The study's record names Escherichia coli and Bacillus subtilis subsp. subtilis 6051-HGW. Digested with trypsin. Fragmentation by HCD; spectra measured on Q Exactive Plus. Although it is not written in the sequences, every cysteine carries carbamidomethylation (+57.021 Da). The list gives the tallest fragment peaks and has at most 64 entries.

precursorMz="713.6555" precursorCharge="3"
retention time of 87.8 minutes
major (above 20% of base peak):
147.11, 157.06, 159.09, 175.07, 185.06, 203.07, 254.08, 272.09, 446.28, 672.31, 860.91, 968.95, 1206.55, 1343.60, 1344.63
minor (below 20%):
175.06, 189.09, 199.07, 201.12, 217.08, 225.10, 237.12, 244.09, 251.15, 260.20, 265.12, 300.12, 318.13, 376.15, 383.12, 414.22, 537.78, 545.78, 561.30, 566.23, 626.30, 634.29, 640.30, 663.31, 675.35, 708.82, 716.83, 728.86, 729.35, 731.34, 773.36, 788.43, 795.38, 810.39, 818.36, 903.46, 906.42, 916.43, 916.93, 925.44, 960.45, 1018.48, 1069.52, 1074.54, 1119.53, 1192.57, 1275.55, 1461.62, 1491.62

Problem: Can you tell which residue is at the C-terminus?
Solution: The residue is lysine (K).

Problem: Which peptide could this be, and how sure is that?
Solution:
- DSSETYLHSTDDLNDWIK: very strong

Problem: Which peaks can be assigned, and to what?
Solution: 147.11 y1+, 260.20 y2+, 446.28 y3+, 561.30 y4+, 675.35 y5+, 788.43 y6+, 903.46 y7+, 1018.48 y8+, 1119.53 y9+, 1206.55 y10+, 1343.60 y11+, 672.31 y11++, 728.86 y12++, 810.39 y13++, 860.91 y14++, 925.44 y15++, 968.95 y16++, 203.07 b2+, 663.31 y11-H2O++, 916.43 y15-H2O++, 916.93 y15-NH3++, 960.45 y16-NH3++, 185.06 b2-H2O+, 272.09 b3-H2O+, 175.07 a2+, 189.09 int ST, 199.07 int SE-H2O, 217.08 int SE, 225.10 int HS, 237.12 int TY-CO, 251.15 int LH, 265.12 int TY, 300.12 int SET-H2O, 318.13 int SET, 159.09 immonium W

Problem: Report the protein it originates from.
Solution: Uncharacterized protein YxzC (yxzC, O32286, Bacillus subtilis), residues 101 to 118.

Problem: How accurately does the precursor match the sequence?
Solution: Expected m/z 713.6553; deviation +0.3 ppm.

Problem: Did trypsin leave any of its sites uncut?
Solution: None present.

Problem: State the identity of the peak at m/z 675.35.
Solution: Peak m/z 675.35 -> y5+: the last 5 residues (NDWIK), charge 1+.